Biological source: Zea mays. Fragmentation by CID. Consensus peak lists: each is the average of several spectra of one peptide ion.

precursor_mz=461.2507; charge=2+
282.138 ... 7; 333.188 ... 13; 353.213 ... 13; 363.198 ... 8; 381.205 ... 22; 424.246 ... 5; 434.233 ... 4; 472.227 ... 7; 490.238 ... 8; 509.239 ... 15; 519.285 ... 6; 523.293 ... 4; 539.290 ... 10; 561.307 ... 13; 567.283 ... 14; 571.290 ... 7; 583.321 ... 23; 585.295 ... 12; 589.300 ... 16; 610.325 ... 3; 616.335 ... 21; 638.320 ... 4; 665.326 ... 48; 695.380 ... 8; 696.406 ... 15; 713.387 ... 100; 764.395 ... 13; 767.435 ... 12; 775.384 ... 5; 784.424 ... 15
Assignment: HAPPSVWK - 99%
Molecular formula: C44H64N12O10; Calculated mass: 920.4868 Da; Backbone bonds with an ion: 7 of 7; Order taken from the database: none
Ions assigned: 333.188 -> y2 +WK; 519.285 -> y4 +SV; 616.335 -> y5 +P; 713.387 -> y6 +P; 784.424 -> y7 +A; 490.238 -> b5; 589.300 -> b6 +V; 775.384 -> b7 +W; 695.380 -> y6-H2O; 472.227 -> b5-H2O; 571.290 -> b6-H2O; 561.307 -> a6; 282.138 -> int. PPS; 381.205 -> int. PPSV; 567.283 -> int. PPSVW